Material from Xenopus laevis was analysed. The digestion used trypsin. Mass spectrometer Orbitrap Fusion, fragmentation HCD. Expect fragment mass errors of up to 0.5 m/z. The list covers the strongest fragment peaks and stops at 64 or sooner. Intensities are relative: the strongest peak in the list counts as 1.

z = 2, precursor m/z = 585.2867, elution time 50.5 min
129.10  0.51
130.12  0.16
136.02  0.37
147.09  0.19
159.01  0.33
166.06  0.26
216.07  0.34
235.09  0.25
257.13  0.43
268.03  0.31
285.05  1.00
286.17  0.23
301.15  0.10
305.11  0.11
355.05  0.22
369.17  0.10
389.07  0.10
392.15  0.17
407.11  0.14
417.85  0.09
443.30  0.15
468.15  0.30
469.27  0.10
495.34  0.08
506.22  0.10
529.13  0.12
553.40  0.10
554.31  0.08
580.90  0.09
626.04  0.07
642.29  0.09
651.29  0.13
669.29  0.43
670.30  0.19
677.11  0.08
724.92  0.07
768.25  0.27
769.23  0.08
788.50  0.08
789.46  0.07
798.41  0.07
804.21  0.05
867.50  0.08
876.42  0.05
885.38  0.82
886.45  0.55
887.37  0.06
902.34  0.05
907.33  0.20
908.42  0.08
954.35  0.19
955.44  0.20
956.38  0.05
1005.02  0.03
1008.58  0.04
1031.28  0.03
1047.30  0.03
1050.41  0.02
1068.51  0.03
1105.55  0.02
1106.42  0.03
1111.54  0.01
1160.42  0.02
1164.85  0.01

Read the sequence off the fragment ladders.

A precursor at m/z 585.2867 with charge 2+ means a neutral mass of 1168.559 Da.

y ions read from the C-terminal end; the starting point is water plus a proton (19.018):
y1 147.09: +128.07 = K/Q
y3 407.11: +260.02 = a gap (could be E + M, or F + L/I, or L/I + M(+15.99), or P + Y, in either order)
y4 506.22: +99.11 = V
y5 669.29: +163.07 = Y
y6 768.25: +98.96 = V
y7 954.35: +186.10 = W
y8 1068.51: +114.16 = N
Delta (MH+ - last y): 101.06 = T

Together the steps give TNWVYV<260.02>(K/Q), with each open stretch written as its mass.

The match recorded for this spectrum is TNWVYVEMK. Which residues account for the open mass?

260.02 Da is EM, whose residues add up to 260.083.
The whole peptide comes to 1168.559 Da, against 1168.559 measured.

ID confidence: 0.99
Assignments: 129.10 y1-H2O | 669.29 y5 | 136.02 immonium Y | 216.07 b2 | 159.01 immonium W | 768.25 y6 | 670.30 y5 isotope | 147.09 y1 | 954.35 y7 | 407.11 y3 | 651.29 y5-H2O | 389.07 y3-H2O | 506.22 y4 | 769.23 y6 isotope | 1068.51 y8 | 1050.41 y8-H2O